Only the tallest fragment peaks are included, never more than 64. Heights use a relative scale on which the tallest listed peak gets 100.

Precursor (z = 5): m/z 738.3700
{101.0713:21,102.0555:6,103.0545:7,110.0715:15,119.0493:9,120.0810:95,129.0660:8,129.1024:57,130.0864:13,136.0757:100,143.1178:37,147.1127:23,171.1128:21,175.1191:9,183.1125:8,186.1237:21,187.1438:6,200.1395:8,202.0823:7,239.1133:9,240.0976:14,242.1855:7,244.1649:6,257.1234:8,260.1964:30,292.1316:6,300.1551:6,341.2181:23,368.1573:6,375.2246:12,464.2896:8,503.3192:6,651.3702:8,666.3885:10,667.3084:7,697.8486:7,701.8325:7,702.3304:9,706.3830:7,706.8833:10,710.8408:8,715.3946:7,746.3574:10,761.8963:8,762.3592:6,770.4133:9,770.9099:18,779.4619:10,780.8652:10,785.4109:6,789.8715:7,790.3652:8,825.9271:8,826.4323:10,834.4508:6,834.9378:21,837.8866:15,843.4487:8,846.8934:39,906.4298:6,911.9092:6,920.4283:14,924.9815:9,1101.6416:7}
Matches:
#1 AVETKDERFEQSASNFYQQQAEGHKLYKDLK	99%
Mods: none; Formula: C162H247N45O54; Monoisotopic mass: 3686.7965 Da; Mass error: +4.6 ppm; Share of listed intensity explained: 78%; Bond coverage: 17 of 30; Protein match: Bridging integrator 2 (BIN2, Q9UBW5); Protein positions: 35-65; Species: Homo sapiens
Fragment matches:
{101.0713:21 imm. Q,102.0555:6 imm. E,103.0545:7 none,110.0715:15 imm. H,119.0493:9 none,120.0810:95 imm. F,129.0660:8 none,129.1024:57 y(1)-H2O,130.0864:13 y(1)-NH3,136.0757:100 imm. Y,143.1178:37 a(2),147.1127:23 y(1),171.1128:21 b(2),175.1191:9 none,183.1125:8 none,186.1237:21 none,187.1438:6 none,200.1395:8 none,202.0823:7 internal-SN,239.1133:9 none,240.0976:14 none,242.1855:7 y(2)-H2O,244.1649:6 none,257.1234:8 internal-QQ,260.1964:30 y(2),292.1316:6 internal-YQ,300.1551:6 b(3),341.2181:23 none,368.1573:6 none,375.2246:12 y(3),464.2896:8 none,503.3192:6 y(4),651.3702:8 y(11)++,666.3885:10 y(5),667.3084:7 none,697.8486:7 none,701.8325:7 b(12)-H2O++,702.3304:9 b(12)-NH3++,706.3830:7 y(12)-H2O++,706.8833:10 y(12)-NH3++,710.8408:8 b(12)++,715.3946:7 y(12)++,746.3574:10 b(13)++,761.8963:8 none,762.3592:6 none,770.4133:9 y(13)-H2O++,770.9099:18 y(13)-NH3++,779.4619:10 y(6),780.8652:10 b(14)-H2O++,785.4109:6 none,789.8715:7 b(14)++,790.3652:8 none,825.9271:8 none,826.4323:10 none,834.4508:6 y(14)-H2O++,834.9378:21 y(14)-NH3++,837.8866:15 b(15)-H2O++,843.4487:8 y(14)++,846.8934:39 b(15)++,906.4298:6 none,911.9092:6 b(16)-NH3++,920.4283:14 b(16)++,924.9815:9 y(15)++,1101.6416:7 y(9)}

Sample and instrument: The sample derives from Homo sapiens. Peptides were generated by digestion with trypsin. Frag. method: HCD.